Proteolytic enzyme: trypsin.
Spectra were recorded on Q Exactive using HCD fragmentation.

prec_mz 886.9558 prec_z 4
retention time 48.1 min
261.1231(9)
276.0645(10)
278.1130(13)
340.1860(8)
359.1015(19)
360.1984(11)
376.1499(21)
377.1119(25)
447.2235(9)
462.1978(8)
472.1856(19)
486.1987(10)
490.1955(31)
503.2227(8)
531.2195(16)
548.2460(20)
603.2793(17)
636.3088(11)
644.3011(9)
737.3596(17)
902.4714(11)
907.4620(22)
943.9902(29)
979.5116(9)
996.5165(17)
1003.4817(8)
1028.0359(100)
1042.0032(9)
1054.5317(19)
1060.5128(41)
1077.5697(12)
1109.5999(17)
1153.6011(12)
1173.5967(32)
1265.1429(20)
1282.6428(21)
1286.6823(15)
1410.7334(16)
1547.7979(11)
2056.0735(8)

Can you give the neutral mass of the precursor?
Mass (neutral) 3543.794 Da, computed as (m/z − 1.00728) × 4.

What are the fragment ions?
{"360.1984": "y3 +QGR", "636.3088": "y5 +FE", "737.3596": "y6 +T", "907.4620": "y8 +GI", "1054.5317": "y9 +F", "1153.6011": "y10 +V", "1282.6428": "y11 +E", "1410.7334": "y12 +K", "1547.7979": "y13 +H", "943.9902": "y16++ +PIE", "979.5116": "y17++ +A", "1028.0359": "y18++ +P", "1077.5697": "y19++ +V", "1265.1429": "y22++ +PDY", "548.2460": "b5", "902.4714": "b8 +IQI", "531.2195": "b5-NH3", "644.3011": "b6-NH3", "278.1130": "int NY", "340.1860": "int PIE", "376.1499": "int PDY", "462.1978": "int FEQG", "490.1955": "int NPDY"}

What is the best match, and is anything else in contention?
* GNYNVIQINPDYVPAPIEHKEVFGITFEQGR (prob. 90%)
* GNYNVIQIDPNYVPAPIEHKEVFGITFEQGR (prob. 5%)
More than one peptide fits the precursor and some of the fragments.

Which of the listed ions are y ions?
y3, y5, y6, y8, y9, y10, y11, y12, y13, y16, y17, y18, y19 and y22.

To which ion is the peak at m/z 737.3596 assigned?
m/z 737.3596 is assigned as y6, that is, the last 6 residues (TFEQGR), charge 1+.

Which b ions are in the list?
b5 and b8.